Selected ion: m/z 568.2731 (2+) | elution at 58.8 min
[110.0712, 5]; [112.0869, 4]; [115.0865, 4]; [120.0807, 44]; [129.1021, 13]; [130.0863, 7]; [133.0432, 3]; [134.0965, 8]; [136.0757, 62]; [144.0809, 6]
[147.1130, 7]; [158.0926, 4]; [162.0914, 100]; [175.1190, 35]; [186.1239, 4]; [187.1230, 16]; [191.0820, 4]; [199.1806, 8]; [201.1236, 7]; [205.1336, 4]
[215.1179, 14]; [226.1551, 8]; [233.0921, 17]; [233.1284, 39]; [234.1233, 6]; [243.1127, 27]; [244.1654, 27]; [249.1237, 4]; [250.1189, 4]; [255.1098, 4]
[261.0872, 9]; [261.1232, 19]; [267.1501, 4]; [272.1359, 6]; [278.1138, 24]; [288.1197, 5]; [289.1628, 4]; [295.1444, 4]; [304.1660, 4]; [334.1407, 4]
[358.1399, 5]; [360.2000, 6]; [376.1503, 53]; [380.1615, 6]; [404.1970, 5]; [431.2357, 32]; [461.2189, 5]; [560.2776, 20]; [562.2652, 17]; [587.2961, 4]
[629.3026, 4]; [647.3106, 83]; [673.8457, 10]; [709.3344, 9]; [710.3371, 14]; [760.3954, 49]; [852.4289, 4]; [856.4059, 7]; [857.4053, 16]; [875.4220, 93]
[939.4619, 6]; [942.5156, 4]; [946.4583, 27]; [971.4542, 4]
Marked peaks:
112.0869  immonium R-NH3
120.0807  immonium F
158.0926  y1-NH3+
162.0914  a1+
175.1190  y1+
201.1236  int LS
233.1284  a2+
243.1127  b2-H2O+
261.1232  b2+
272.1359  y2-NH3+
288.1197  int SEA
289.1628  y2+
358.1399  b3-H2O+
360.2000  y3+
376.1503  b3+
431.2357  y4+
560.2776  y5+
629.3026  y6-H2O+
647.3106  y6+
760.3954  y7+
857.4053  y8-H2O+
875.4220  y8+
946.4583  y9+
Candidate: (ac)-FADLSEAANR
Confidence: confident
Runners-up: none found
PTMs: acetylation on the N-terminus | Molecular formula: C48H74N14O18 | Cleavages seen: 9 of 9 | Source protein: Vimentin (VIM, P08670) | Location: 295-304 | Measured neutral mass: 1134.532 Da

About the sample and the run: Organism(s): Homo sapiens. Sample conditions: clinical group: histologically normal; time: adult; material: CD8+ T cells; extract: SDS-PAGE gel protein fractionation; method: gel fractionation, LTQ Orbitrap Elite; fraction: 14. The peptides come from proteins digested with trypsin. Note that fragmentation was by HCD.